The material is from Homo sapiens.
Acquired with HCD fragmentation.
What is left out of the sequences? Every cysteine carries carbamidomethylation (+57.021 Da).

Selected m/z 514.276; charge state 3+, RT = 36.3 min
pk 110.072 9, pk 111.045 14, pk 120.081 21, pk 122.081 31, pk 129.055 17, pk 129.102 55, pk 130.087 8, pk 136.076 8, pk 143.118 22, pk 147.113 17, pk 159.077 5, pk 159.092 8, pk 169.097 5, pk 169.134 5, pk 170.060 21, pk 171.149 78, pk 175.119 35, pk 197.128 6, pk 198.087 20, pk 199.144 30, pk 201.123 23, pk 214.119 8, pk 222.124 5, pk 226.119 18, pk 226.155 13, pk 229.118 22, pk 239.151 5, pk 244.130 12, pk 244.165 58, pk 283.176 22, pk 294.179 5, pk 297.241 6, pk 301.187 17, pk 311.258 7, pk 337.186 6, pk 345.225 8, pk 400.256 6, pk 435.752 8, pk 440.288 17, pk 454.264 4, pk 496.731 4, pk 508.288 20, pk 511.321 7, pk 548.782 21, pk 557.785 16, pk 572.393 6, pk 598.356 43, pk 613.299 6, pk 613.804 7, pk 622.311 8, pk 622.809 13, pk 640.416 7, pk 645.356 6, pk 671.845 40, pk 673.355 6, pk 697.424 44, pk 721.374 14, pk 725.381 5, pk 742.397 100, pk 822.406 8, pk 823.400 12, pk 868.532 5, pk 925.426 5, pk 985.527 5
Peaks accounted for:
110.072  Imm-H
136.076  Imm-Y
171.149  a2
175.119  y1
199.144  b2
345.225  y3
435.752  y7²⁺
508.288  y4
548.782  y9-H2O²⁺
557.785  y9²⁺
613.299  y10-H2O²⁺
613.804  y10-NH3²⁺
622.311  y10²⁺
645.356  y5
671.845  y11²⁺
721.374  y12²⁺
725.381  y6-NH3
742.397  y6
985.527  y8
Call: VVVEEDKPHYGLR, 99%
Molecular formula: C69H109N19O21 | Cleavages seen: 11 of 12 | From protein: Cancer/testis antigen 55 (CT55, Q8WUE5) | Position in protein: 78-90 | Species: Homo sapiens